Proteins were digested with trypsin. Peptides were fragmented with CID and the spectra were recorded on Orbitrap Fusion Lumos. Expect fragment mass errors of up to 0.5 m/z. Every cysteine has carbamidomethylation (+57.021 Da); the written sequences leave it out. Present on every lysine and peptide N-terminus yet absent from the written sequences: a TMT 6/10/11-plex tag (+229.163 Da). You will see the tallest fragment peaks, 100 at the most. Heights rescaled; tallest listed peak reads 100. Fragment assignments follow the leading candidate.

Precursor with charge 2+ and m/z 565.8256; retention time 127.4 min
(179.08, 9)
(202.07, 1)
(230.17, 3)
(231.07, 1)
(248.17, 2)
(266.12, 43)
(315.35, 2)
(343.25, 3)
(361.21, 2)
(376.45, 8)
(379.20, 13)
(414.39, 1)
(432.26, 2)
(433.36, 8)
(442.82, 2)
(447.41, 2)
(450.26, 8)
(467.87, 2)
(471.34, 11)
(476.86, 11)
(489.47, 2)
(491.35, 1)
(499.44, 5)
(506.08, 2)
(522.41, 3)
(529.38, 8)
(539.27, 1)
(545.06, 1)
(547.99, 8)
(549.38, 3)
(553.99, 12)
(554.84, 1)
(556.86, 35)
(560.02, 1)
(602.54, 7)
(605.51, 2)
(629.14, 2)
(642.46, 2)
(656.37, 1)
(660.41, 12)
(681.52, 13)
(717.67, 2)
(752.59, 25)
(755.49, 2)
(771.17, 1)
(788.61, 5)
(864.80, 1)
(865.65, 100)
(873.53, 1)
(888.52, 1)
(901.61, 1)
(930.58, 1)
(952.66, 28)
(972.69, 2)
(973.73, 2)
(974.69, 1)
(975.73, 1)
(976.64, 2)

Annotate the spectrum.
  179.08 y1 +C
  266.12 y2 +S
  379.20 y3 +L
  450.26 y4 +A
  660.41 y6 +PI
  343.25 b1 +L
  471.34 b2 +Q
  681.52 b4 +PI
  752.59 b5 +A
  865.65 b6 +L
  952.66 b7 +S
  248.17 y2-H2O
  642.46 y6-H2O
  556.86 p-H2O^2

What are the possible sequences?
LQPIALSC
How sure: 0.99
Also possible: none in contention